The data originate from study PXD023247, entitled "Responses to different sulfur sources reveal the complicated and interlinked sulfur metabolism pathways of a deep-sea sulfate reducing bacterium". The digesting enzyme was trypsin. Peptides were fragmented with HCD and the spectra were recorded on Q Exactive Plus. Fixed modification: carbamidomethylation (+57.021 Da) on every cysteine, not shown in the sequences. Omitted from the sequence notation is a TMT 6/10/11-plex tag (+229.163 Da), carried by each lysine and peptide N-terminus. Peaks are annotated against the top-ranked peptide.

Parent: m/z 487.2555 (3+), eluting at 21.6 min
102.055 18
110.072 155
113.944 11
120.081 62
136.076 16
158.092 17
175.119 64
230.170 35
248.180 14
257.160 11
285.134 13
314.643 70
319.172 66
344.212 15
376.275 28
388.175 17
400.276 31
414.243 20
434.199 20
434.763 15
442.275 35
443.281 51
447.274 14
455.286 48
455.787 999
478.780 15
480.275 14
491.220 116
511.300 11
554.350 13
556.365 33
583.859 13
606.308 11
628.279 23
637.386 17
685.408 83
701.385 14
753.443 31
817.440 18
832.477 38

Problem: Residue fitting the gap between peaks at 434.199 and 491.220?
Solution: The distance between the peaks is 57.021, which fits the residue mass of glycine (G), 57.021.

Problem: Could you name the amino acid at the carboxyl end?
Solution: That is arginine (R).

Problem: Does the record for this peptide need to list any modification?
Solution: Yes. Modification(s): deamidation on N8.

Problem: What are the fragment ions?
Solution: 175.12 = y1 +R | 319.17 = y3 +GS | 434.20 = y4 +N[Deamidated] | 491.22 = y5 +G | 628.28 = y6 +H | 314.64 = y6²⁺ | 388.18 = y7²⁺ +F | 344.21 = b1 +N | 443.28 = b2 +V | 556.37 = b3 +I | 685.41 = b4 +E | 832.48 = b5 +F | 158.09 = y1-NH3 | 102.06 = imm E | 110.07 = imm H | 120.08 = imm F | 230.17 = intact tag

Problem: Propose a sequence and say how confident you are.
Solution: NVIEFHGN[Deamidated]GSR (secure)

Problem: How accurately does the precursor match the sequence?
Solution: Calculation gives m/z 487.2546, hence an error of +1.9 ppm.

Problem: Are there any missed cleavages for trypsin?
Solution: There are none.

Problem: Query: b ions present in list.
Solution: b1, b2, b3, b4 and b5.

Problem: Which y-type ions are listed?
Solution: y1, y3, y4, y5, y6 and y7.